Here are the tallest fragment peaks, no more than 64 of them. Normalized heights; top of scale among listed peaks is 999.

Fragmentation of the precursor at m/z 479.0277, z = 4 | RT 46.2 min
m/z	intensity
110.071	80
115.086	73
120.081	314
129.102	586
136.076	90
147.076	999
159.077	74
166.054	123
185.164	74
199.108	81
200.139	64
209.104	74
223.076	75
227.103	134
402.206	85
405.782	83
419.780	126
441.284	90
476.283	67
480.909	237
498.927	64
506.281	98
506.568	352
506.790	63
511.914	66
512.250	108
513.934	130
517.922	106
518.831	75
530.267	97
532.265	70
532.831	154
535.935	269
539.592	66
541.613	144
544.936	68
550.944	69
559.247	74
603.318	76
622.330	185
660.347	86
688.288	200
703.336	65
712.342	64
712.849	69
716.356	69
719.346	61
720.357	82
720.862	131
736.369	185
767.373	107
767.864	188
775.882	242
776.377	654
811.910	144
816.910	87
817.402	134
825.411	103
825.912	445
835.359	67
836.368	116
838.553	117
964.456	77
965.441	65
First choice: AAKAVGKVIPELNGKLTGM[+15.9949]
Confidence: low
Other candidates: AAKAVGKVLPELNGKLTGM[+15.9949] - low
These differ only by I and L, which have the same mass.
Measured neutral mass: 1912.082 Da
Labelled peaks (first sequence):
110.071	80	?
115.086	73	a2
120.081	314	?
129.102	586	?
136.076	90	?
147.076	999	?
159.077	74	y2-CH4SO
166.054	123	y1
185.164	74	?
199.108	81	?
200.139	64	?
209.104	74	?
223.076	75	y2
227.103	134	?
402.206	85	?
405.782	83	?
419.780	126	b9^2
441.284	90	b5
476.283	67	?
480.909	237	?
498.927	64	?
506.281	98	?
506.568	352	?
506.790	63	?
511.914	66	?
512.250	108	?
513.934	130	?
517.922	106	?
518.831	75	?
530.267	97	?
532.265	70	?
532.831	154	b11^2
535.935	269	?
539.592	66	?
541.613	144	?
544.936	68	?
550.944	69	?
559.247	74	?
603.318	76	?
622.330	185	y6
660.347	86	?
688.288	200	?
703.336	65	?
712.342	64	?
712.849	69	?
716.356	69	?
719.346	61	y7-NH3
720.357	82	?
720.862	131	?
736.369	185	y7
767.373	107	?
767.864	188	?
775.882	242	?
776.377	654	?
811.910	144	?
816.910	87	?
817.402	134	?
825.411	103	?
825.912	445	?
835.359	67	?
836.368	116	?
838.553	117	b9
964.456	77	?
965.441	65	?

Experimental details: Organisms in this study: Escherichia coli and Homo sapiens. There was no protease digestion in this experiment. Fragmentation was carried out by HCD, with Orbitrap Exploris 480 as the instrument.